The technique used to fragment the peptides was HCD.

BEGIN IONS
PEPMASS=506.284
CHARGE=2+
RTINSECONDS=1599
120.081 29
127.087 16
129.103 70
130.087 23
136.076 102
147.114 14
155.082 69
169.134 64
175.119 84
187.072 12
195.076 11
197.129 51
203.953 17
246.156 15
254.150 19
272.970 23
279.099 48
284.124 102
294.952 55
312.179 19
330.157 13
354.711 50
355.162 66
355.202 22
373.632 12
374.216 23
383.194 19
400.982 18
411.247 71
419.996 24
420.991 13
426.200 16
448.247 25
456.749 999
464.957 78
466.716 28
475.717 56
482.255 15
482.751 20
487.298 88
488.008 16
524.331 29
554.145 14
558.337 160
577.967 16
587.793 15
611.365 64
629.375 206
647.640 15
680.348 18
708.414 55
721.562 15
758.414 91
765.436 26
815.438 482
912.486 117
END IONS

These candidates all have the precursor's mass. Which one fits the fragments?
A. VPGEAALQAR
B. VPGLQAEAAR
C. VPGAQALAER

Option A.

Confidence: very strong
Peaks accounted for:
m/z 127.087: internal-PG-CO
m/z 155.082: internal-PG
m/z 169.134: a2
m/z 175.119: y1
m/z 187.072: internal-GE
m/z 197.129: b2
m/z 246.156: y2
m/z 254.150: b3
m/z 284.124: internal-PGE
m/z 355.162: internal-PGEA
m/z 374.216: y3
m/z 383.194: b4
m/z 426.200: internal-PGEAA
m/z 456.749: y9^2
m/z 487.298: y4
m/z 558.337: y5
m/z 629.375: y6
m/z 758.414: y7
m/z 815.438: y8
m/z 912.486: y9